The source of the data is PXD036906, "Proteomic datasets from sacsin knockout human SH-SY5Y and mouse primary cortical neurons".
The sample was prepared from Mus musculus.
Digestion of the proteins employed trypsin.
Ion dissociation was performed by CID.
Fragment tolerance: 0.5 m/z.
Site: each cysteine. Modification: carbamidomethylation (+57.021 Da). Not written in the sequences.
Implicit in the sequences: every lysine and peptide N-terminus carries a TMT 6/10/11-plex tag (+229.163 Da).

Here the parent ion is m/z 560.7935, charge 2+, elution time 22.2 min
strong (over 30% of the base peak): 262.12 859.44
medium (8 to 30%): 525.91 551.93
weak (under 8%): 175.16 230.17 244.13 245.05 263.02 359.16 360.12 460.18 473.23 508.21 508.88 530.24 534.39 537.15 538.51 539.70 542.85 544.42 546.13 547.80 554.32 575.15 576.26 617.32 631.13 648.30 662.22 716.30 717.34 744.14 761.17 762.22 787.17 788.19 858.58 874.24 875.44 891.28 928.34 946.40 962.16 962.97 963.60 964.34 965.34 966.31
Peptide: NEGTLDSR (99%)
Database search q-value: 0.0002
Neutral mass: 1119.572 Da
Order not shown by the fragments: N1-E2, T4-D6
Assigned peaks:
mz,ion
262.12,y2+ +SR
648.30,y6+
530.24,b3+ +NEG
859.44,b6+ +TLD
946.40,b7+ +S
245.05,y2-NH3+
716.30,a5+
551.93,precursor-H2O++